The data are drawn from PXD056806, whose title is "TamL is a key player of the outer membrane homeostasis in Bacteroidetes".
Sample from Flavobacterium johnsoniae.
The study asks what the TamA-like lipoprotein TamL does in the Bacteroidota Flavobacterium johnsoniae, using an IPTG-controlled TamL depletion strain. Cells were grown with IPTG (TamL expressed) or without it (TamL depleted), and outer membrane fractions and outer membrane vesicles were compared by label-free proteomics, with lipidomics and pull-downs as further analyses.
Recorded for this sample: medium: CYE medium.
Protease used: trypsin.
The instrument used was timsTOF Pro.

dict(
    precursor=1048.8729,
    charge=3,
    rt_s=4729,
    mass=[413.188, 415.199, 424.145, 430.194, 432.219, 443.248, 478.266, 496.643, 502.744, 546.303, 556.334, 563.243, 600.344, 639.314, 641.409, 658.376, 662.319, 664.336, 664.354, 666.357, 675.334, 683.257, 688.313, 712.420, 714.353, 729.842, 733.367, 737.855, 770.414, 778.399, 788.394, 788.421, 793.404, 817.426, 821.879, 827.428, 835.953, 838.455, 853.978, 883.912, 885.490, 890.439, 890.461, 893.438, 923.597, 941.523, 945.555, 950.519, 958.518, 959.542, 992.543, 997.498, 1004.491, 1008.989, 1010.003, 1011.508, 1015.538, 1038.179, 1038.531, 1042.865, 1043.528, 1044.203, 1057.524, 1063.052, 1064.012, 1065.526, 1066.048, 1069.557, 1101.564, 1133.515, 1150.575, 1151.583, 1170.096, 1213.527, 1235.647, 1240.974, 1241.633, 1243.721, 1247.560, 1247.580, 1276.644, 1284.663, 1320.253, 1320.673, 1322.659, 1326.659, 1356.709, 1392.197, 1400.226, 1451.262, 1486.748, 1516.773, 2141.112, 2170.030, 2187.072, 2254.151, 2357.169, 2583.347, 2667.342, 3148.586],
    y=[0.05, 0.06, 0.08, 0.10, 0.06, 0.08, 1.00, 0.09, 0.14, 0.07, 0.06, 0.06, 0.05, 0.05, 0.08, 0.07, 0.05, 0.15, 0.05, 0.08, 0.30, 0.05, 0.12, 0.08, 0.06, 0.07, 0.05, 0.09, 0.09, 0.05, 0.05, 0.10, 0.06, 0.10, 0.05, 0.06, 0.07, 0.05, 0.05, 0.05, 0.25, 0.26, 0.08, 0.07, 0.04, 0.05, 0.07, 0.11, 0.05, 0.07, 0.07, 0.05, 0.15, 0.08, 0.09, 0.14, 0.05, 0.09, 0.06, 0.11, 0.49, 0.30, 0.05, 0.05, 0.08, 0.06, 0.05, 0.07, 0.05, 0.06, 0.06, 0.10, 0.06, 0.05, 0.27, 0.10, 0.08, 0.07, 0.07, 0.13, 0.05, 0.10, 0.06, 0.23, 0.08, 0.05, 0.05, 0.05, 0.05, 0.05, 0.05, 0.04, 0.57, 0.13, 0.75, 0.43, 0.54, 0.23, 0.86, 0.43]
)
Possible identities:
1. IMTSELLGLGLLDKADVQNENPEWPAYK: 99%
Chemical formula: C141H222N34O45S; Monoisotopic mass: 3143.5849 Da; Error: +3.8 ppm; Share of listed intensity explained: 54%; Bond coverage: 18 of 27; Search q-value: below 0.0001
Marked peaks: 478.266 (y4); 664.354 (y5); 793.404 (y6); 890.439 (y7); 1004.491 (y8); 502.744 (y8²⁺); 1133.515 (y9); 1247.560 (y10); 688.313 (y11²⁺); 737.855 (y12²⁺); 1008.989 (y17²⁺); 1065.526 (y18²⁺); 2187.072 (y19); 1150.575 (y20²⁺); 2357.169 (y21); 1235.647 (y22²⁺); 2583.347 (y23); 1356.709 (y24²⁺); 1400.226 (y25²⁺); 675.334 (b6); 788.421 (b7); 958.518 (b9); 1015.538 (b10); 835.953 (b16²⁺); 885.490 (b17²⁺); 2141.112 (b20); 2667.342 (b24); 821.879 (y14-H2O²⁺); 2170.030 (y19-NH3); 1170.096 (y21-H2O²⁺); 415.199 (b4-H2O); 770.414 (b7-H2O); 827.428 (b8-H2O); 1042.865 (prec-H2O³⁺); 430.194 (internal-DKAD); 443.248 (internal-SELL)